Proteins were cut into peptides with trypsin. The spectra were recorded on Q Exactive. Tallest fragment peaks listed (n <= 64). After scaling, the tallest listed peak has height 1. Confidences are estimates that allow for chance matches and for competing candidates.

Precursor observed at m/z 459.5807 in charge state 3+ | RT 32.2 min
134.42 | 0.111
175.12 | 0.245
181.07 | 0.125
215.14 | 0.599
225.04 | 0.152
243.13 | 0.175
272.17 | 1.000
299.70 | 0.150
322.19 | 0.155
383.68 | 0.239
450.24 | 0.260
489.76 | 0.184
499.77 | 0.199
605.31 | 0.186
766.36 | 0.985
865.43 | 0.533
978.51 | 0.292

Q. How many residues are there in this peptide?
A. Peptide length = 12 residues.

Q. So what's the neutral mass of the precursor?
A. Take the m/z, subtract 1.00728, multiply what remains by 3, and you get 1375.720 Da.

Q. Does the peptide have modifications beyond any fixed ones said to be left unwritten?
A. No, there is none to report.

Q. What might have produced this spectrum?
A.
* LEGVLVNHNEPR [almost certain, 99%]

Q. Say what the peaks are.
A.
272.17 → y2
766.36 → y6
215.14 → a2
865.43 → y7
978.51 → y8
175.12 → y1
383.68 → y6^2
489.76 → y8^2
243.13 → b2

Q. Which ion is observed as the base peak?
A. The identity of the m/z 272.17 peak is y2: the last 2 residues (PR), charge 1+.

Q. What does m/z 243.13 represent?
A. It is b2 at m/z 243.13: the first 2 residues (LE), charge 1+.

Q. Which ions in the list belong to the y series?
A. y1, y2, y6, y7 and y8.